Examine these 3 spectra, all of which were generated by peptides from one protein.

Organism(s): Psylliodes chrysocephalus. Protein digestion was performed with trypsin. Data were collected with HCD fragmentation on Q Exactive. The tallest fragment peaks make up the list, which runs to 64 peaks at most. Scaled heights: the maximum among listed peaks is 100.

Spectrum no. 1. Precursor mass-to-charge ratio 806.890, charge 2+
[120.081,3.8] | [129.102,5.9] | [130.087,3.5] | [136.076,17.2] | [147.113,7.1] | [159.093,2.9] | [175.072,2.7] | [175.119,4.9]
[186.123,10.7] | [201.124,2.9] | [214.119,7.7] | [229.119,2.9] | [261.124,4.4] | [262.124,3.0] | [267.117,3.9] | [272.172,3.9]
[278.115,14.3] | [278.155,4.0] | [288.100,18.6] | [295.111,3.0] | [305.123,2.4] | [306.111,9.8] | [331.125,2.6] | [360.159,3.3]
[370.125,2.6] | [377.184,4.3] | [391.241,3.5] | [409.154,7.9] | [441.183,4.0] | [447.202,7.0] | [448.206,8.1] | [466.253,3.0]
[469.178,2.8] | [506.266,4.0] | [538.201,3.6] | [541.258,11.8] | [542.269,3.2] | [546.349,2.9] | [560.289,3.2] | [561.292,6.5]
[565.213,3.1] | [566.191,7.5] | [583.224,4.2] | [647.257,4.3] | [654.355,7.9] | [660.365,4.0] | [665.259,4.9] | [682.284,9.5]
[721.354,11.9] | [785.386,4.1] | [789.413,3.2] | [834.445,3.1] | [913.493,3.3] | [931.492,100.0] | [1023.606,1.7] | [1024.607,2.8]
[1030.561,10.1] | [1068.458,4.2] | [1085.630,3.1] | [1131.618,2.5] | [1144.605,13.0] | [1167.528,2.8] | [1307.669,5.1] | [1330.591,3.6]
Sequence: SSMYNVPISQDIMK [near certain]
Annotated peaks:
[120.081,3.8] unknown | [129.102,5.9] y1-H2O | [130.087,3.5] y1-NH3 | [136.076,17.2] immonium Y | [147.113,7.1] y1 | [159.093,2.9] unknown | [175.072,2.7] b2 | [175.119,4.9] unknown
[186.123,10.7] int. NV-CO | [201.124,2.9] int. IS | [214.119,7.7] int. NV | [229.119,2.9] int. DI | [261.124,4.4] y2-NH3 | [262.124,3.0] unknown | [267.117,3.9] int. MY-CO | [272.172,3.9] unknown
[278.115,14.3] a3 | [278.155,4.0] y2 | [288.100,18.6] b3-H2O | [295.111,3.0] int. MY | [305.123,2.4] unknown | [306.111,9.8] b3 | [331.125,2.6] int. SQD | [360.159,3.3] int. DIM
[370.125,2.6] unknown | [377.184,4.3] int. YNV | [391.241,3.5] y3 | [409.154,7.9] int. MYN | [441.183,4.0] a4 | [447.202,7.0] unknown | [448.206,8.1] unknown | [466.253,3.0] y8++
[469.178,2.8] b4 | [506.266,4.0] y4 | [538.201,3.6] unknown | [541.258,11.8] unknown | [542.269,3.2] unknown | [546.349,2.9] unknown | [560.289,3.2] unknown | [561.292,6.5] unknown
[565.213,3.1] b5-H2O | [566.191,7.5] b5-NH3 | [583.224,4.2] b5 | [647.257,4.3] unknown | [654.355,7.9] unknown | [660.365,4.0] unknown | [665.259,4.9] b6-NH3 | [682.284,9.5] b6
[721.354,11.9] y6 | [785.386,4.1] unknown | [789.413,3.2] unknown | [834.445,3.1] y7 | [913.493,3.3] y8-H2O | [931.492,100.0] y8 | [1023.606,1.7] unknown | [1024.607,2.8] unknown
[1030.561,10.1] y9 | [1068.458,4.2] unknown | [1085.630,3.1] unknown | [1131.618,2.5] unknown | [1144.605,13.0] y10 | [1167.528,2.8] unknown | [1307.669,5.1] y11 | [1330.591,3.6] unknown

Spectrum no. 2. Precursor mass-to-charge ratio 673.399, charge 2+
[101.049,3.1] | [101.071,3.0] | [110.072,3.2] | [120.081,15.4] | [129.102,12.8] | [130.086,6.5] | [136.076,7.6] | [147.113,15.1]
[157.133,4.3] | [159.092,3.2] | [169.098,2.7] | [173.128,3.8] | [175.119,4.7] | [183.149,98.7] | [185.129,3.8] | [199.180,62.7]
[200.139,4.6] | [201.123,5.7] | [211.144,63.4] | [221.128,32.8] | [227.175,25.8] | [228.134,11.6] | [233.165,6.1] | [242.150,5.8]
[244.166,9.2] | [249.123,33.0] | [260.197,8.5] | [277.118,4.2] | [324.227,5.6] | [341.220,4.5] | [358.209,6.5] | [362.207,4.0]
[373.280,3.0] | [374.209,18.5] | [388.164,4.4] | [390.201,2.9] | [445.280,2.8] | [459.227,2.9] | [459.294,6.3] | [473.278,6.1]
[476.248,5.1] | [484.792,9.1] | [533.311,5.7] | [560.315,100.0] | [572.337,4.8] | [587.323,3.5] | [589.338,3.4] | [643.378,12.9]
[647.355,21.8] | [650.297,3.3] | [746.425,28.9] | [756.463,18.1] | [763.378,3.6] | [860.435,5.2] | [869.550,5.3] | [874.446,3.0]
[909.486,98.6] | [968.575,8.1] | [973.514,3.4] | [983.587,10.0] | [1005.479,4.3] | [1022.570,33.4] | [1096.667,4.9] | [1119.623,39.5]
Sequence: LLPLYVNC[Carbamidomethyl]LLK [near certain]
Annotated peaks:
[101.049,3.1] unknown | [101.071,3.0] unknown | [110.072,3.2] unknown | [120.081,15.4] unknown | [129.102,12.8] y1-H2O | [130.086,6.5] y1-NH3 | [136.076,7.6] immonium Y | [147.113,15.1] y1
[157.133,4.3] unknown | [159.092,3.2] unknown | [169.098,2.7] unknown | [173.128,3.8] unknown | [175.119,4.7] unknown | [183.149,98.7] int. LP-CO | [185.129,3.8] unknown | [199.180,62.7] a2
[200.139,4.6] unknown | [201.123,5.7] unknown | [211.144,63.4] int. LP | [221.128,32.8] unknown | [227.175,25.8] b2 | [228.134,11.6] unknown | [233.165,6.1] unknown | [242.150,5.8] unknown
[244.166,9.2] unknown | [249.123,33.0] unknown | [260.197,8.5] y2 | [277.118,4.2] unknown | [324.227,5.6] b3 | [341.220,4.5] unknown | [358.209,6.5] unknown | [362.207,4.0] unknown
[373.280,3.0] y3 | [374.209,18.5] int. PLY | [388.164,4.4] int. NC[Carbamidomethyl]L | [390.201,2.9] unknown | [445.280,2.8] unknown | [459.227,2.9] unknown | [459.294,6.3] unknown | [473.278,6.1] int. PLYV
[476.248,5.1] unknown | [484.792,9.1] unknown | [533.311,5.7] y4 | [560.315,100.0] y9++ | [572.337,4.8] unknown | [587.323,3.5] int. PLYVN | [589.338,3.4] unknown | [643.378,12.9] unknown
[647.355,21.8] y5 | [650.297,3.3] unknown | [746.425,28.9] y6 | [756.463,18.1] unknown | [763.378,3.6] unknown | [860.435,5.2] unknown | [869.550,5.3] unknown | [874.446,3.0] unknown
[909.486,98.6] y7 | [968.575,8.1] unknown | [973.514,3.4] b8 | [983.587,10.0] unknown | [1005.479,4.3] unknown | [1022.570,33.4] y8 | [1096.667,4.9] unknown | [1119.623,39.5] y9

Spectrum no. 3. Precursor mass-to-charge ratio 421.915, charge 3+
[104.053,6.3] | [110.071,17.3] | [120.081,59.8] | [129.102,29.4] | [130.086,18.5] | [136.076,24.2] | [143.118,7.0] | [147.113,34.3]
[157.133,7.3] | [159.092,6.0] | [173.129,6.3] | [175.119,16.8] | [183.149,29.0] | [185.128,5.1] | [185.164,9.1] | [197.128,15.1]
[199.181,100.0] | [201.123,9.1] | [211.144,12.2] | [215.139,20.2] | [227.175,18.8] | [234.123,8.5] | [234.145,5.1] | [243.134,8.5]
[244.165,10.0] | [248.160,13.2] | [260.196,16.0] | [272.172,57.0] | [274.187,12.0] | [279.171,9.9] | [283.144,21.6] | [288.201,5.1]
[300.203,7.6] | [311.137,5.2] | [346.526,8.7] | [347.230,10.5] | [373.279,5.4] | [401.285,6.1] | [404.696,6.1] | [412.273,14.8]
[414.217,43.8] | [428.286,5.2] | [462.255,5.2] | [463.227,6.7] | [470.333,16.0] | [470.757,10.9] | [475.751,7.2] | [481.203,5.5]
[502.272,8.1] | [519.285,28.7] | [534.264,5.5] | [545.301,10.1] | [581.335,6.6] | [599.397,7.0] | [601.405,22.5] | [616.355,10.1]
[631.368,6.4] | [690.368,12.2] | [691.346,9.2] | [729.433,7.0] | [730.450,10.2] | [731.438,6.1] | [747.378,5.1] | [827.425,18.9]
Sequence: LIPLHDIDVTK [near certain]
Annotated peaks:
[104.053,6.3] unknown | [110.071,17.3] immonium H | [120.081,59.8] unknown | [129.102,29.4] y1-H2O | [130.086,18.5] y1-NH3 | [136.076,24.2] unknown | [143.118,7.0] unknown | [147.113,34.3] y1
[157.133,7.3] unknown | [159.092,6.0] unknown | [173.129,6.3] unknown | [175.119,16.8] unknown | [183.149,29.0] unknown | [185.128,5.1] unknown | [185.164,9.1] unknown | [197.128,15.1] unknown
[199.181,100.0] a2 | [201.123,9.1] unknown | [211.144,12.2] unknown | [215.139,20.2] unknown | [227.175,18.8] b2 | [234.123,8.5] unknown | [234.145,5.1] unknown | [243.134,8.5] unknown
[244.165,10.0] unknown | [248.160,13.2] y2 | [260.196,16.0] unknown | [272.172,57.0] unknown | [274.187,12.0] unknown | [279.171,9.9] y5-H2O++ | [283.144,21.6] unknown | [288.201,5.1] unknown
[300.203,7.6] unknown | [311.137,5.2] unknown | [346.526,8.7] y9+++ | [347.230,10.5] y3 | [373.279,5.4] unknown | [401.285,6.1] unknown | [404.696,6.1] unknown | [412.273,14.8] unknown
[414.217,43.8] y7++ | [428.286,5.2] unknown | [462.255,5.2] y4 | [463.227,6.7] int. PLHD | [470.333,16.0] unknown | [470.757,10.9] y8++ | [475.751,7.2] unknown | [481.203,5.5] int. HDID
[502.272,8.1] unknown | [519.285,28.7] y9++ | [534.264,5.5] unknown | [545.301,10.1] unknown | [581.335,6.6] unknown | [599.397,7.0] unknown | [601.405,22.5] unknown | [616.355,10.1] unknown
[631.368,6.4] unknown | [690.368,12.2] y6 | [691.346,9.2] int. PLHDID | [729.433,7.0] unknown | [730.450,10.2] unknown | [731.438,6.1] unknown | [747.378,5.1] unknown | [827.425,18.9] y7

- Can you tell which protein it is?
  Protein transport protein Sec24C (PSYICH_LOCUS13853, A0A9P0GGX3).

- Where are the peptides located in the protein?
  SSMYNVPISQDIMK (639-652), LLPLYVNCLLK (1166-1176), LIPLHDIDVTK (1214-1224).

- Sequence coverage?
  Residues covered: 36; residues in the protein: 1359; coverage: 3%.